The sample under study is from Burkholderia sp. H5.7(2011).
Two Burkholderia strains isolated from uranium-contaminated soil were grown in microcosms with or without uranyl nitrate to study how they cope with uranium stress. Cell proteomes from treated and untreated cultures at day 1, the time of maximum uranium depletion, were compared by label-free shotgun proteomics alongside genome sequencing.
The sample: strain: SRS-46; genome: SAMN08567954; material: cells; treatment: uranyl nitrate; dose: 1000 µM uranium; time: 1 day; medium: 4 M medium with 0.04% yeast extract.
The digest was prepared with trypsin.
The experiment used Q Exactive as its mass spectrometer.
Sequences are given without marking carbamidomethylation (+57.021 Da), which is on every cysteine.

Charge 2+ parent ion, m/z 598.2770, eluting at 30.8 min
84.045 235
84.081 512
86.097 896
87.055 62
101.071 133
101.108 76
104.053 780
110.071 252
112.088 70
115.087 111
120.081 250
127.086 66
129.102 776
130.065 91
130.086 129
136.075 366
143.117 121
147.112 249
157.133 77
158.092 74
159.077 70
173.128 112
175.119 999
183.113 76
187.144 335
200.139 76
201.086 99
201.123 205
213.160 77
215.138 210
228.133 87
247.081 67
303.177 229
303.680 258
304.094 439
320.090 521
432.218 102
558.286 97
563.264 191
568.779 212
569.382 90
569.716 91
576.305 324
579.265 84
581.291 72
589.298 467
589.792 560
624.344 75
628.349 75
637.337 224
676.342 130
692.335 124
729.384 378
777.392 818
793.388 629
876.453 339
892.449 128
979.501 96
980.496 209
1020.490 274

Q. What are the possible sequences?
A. DGM(ox)VTLMEQR (very likely) or DGMVTLM(ox)EQR (long shot)
The doubt is over which residue is modified.

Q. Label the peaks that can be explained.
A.
* 175.12 = y1
* 303.18 = y2
* 432.22 = y3
* 563.26 = y4
* 676.34 = y5
* 777.39 = y6
* 876.45 = y7
* 320.09 = b3
* 158.09 = y1-NH3
* 84.05 = immonium E-H2O
* 86.10 = immonium L/I
* 101.07 = immonium Q
* 104.05 = immonium M
* 112.09 = immonium R-NH3